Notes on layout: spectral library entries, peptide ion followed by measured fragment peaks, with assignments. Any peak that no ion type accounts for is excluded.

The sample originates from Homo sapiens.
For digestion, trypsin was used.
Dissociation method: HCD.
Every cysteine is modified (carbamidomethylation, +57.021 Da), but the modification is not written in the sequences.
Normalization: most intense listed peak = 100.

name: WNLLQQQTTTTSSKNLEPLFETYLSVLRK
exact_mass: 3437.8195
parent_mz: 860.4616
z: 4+
peaks:
  101.071: 9  # Imm-Q
  120.081: 52  # Imm-F
  129.102: 19  # y1-H2O
  136.076: 31  # Imm-Y
  147.113: 7  # y1
  159.092: 98  # Imm-W
  183.150: 22  # int(PL-CO)
  200.140: 18  # y3-NH3^2
  211.145: 22  # int(PL)
  228.135: 25  # int(NL)
  242.150: 18  # int(LQ)
  257.124: 8  # int(QQ)
  277.119: 9  # int(FE)
  284.103: 61  # b2-NH3
  301.130: 100  # b2
  358.212: 7  # int(PLF)
  397.186: 9  # b3-NH3
  414.215: 63  # b3
  416.298: 11  # y3
  487.255: 19  # int(EPLF)
  490.301: 7  # y8^2
  515.368: 17  # y4
  554.820: 7  # y9^2
  602.399: 84  # y5
  628.358: 11  # y10^2
  715.482: 78  # y6
  733.425: 61  # y12^2
  878.548: 56  # y7
  978.983: 10  # b17-NH3^2
  979.592: 59  # y8
  1009.210: 10  # y26^3
  1062.588: 9  # y18^2
  1108.637: 64  # y9
  1113.113: 7  # y19^2
  1163.630: 16  # y20^2
  1214.161: 17  # y21^2
  1255.701: 50  # y10
  1264.680: 30  # y22^2
  1320.202: 7  # y23-NH3^2
  1328.707: 11  # y23^2
  1368.789: 10  # y11
  1465.842: 93  # y12
  1594.885: 8  # y13
Est. probability: 99%

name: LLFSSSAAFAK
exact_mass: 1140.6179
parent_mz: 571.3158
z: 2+
peaks:
  120.081: 35  # Imm-F
  129.102: 5  # y1-H2O
  130.086: 1  # y1-NH3
  147.113: 4  # y1
  199.180: 100  # a2
  201.123: 1  # y2-NH3
  207.112: 7  # int(FS-CO)
  217.098: 2  # int(FS-H2O)
  218.149: 6  # y2
  227.175: 40  # b2
  235.108: 6  # int(FS)
  290.150: 1  # int(AAF)
  332.175: 2  # y7-H2O^2
  365.218: 15  # y3
  436.254: 9  # y4
  507.290: 5  # y5
  594.326: 8  # y6
  663.347: 1  # y7-H2O
  681.357: 20  # y7
  768.387: 34  # y8
  897.445: 4  # y9-H2O
  915.456: 51  # y9
  1028.544: 2  # y10
Est. probability: 99%

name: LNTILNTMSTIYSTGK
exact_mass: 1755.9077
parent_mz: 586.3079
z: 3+
peaks:
  129.102: 81  # y1-H2O
  130.086: 35  # y1-NH3
  136.075: 100  # Imm-Y
  147.112: 44  # y1
  186.124: 17  # y2-H2O
  200.139: 14  # a2
  204.134: 66  # y2
  211.107: 25  # b2-NH3
  228.134: 60  # b2
  305.182: 55  # y3
  311.171: 81  # b3-H2O
  312.151: 13  # b3-NH3
  329.182: 59  # b3
  392.213: 68  # y4
  424.256: 23  # b4-H2O
  442.264: 15  # b4
  555.278: 53  # y5
  668.360: 13  # y6
  856.436: 16  # y8
Est. probability: 99%

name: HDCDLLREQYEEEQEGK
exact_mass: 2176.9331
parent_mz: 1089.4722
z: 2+
peaks:
  110.071: 25  # Imm-H
  129.102: 11  # y1-H2O
  130.086: 4  # y1-NH3
  147.112: 5  # y1
  186.123: 5  # y2-H2O
  204.134: 26  # y2
  253.092: 39  # b2
  258.108: 6  # int(EQ)
  315.129: 4  # int(QEG)
  315.165: 18  # y3-H2O
  333.176: 31  # y3
  413.123: 4  # b3
  443.224: 10  # y4-H2O
  444.207: 14  # y4-NH3
  461.234: 31  # y4
  528.150: 45  # b4
  572.266: 5  # y5-H2O
  590.277: 30  # y5
  641.234: 9  # b5
  701.309: 4  # y6-H2O
  719.319: 28  # y6
  754.317: 11  # b6
  794.837: 6  # b12^2
  825.899: 5  # y13^2
  848.362: 14  # y7
  859.358: 16  # b13^2
  910.417: 11  # b7
  914.875: 4  # b14-NH3^2
  923.384: 34  # b14^2
  963.428: 74  # y15^2
  978.900: 7  # b15-H2O^2
  979.398: 9  # b15-NH3^2
  987.908: 70  # b15^2
  1011.422: 11  # y8
  1016.418: 27  # b16^2
  1020.943: 18  # y16^2
  1039.459: 9  # b8
  1080.466: 62  # precursor-H2O^2
  1080.964: 100  # precursor-NH3^2
  1139.483: 5  # y9
  1167.518: 14  # b9
  1268.530: 5  # y10
  1330.582: 11  # b10
  1424.616: 5  # y11
  1459.622: 16  # b11
  1588.666: 13  # b12
  1650.793: 12  # y13
  1717.708: 15  # b13
  1845.759: 5  # b14
Est. probability: 99%